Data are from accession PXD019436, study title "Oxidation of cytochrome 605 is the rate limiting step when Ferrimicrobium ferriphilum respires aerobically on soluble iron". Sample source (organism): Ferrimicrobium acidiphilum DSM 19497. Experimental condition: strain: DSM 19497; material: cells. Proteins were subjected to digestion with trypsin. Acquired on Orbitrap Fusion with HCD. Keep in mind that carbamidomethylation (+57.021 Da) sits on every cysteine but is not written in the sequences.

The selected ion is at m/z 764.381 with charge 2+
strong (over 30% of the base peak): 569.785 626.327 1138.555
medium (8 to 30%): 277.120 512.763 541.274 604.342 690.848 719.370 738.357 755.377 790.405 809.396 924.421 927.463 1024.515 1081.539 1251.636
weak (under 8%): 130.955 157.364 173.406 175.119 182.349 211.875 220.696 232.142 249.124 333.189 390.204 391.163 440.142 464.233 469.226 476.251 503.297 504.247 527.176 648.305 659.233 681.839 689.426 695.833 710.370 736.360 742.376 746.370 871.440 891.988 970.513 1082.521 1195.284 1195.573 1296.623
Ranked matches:
  FEIGGPHADTGLTGR - high, 99%
Chemical formula: C66H102N20O22
Calculated monoisotopic mass: 1526.7478 Da
Explained intensity: 88%
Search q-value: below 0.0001
Neutral mass: 1526.747 Da
Order not fixed by the main ion series: G11-L12
Annotated peaks: 175.119 [y1], 232.142 [y2], 333.189 [y3], 503.297 [y5], 604.342 [y6], 719.370 [y7], 790.405 [y8], 927.463 [y9], 464.233 [y9^2+], 1024.515 [y10], 512.763 [y10^2+], 1081.539 [y11], 541.274 [y11^2+], 1138.555 [y12], 569.785 [y12^2+], 1251.636 [y13], 626.327 [y13^2+], 690.848 [y14^2+], 277.120 [b2], 390.204 [b3], 504.247 [b5], 738.357 [b7], 809.396 [b8], 924.421 [b9], 1195.573 [b12], 1296.623 [b13], 681.839 [y14-18^2+], 249.124 [a2], 476.251 [a5], 755.377 [precursor-18^2+]